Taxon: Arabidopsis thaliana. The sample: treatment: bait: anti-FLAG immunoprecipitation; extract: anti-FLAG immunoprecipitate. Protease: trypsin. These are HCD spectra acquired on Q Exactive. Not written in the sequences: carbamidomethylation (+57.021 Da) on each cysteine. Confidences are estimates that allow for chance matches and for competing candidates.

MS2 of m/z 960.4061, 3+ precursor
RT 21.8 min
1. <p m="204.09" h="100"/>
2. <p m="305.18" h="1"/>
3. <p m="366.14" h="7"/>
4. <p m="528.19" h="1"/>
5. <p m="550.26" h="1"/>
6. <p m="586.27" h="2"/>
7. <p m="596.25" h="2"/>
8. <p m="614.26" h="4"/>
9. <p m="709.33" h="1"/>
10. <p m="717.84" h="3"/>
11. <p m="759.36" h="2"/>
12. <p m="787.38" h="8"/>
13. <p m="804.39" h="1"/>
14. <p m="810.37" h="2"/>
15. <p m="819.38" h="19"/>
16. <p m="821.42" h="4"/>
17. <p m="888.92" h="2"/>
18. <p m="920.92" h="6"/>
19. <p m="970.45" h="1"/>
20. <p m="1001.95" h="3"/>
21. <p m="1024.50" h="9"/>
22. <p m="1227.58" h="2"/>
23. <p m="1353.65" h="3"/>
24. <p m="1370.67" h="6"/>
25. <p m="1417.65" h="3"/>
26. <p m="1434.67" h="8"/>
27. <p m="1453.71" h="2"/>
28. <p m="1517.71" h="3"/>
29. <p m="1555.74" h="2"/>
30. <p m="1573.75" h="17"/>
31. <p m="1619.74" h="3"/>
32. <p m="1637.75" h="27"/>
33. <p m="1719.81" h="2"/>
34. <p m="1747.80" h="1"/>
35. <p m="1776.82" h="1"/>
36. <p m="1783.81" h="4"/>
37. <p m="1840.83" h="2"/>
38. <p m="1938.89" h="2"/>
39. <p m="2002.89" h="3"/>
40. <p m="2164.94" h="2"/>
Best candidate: unknown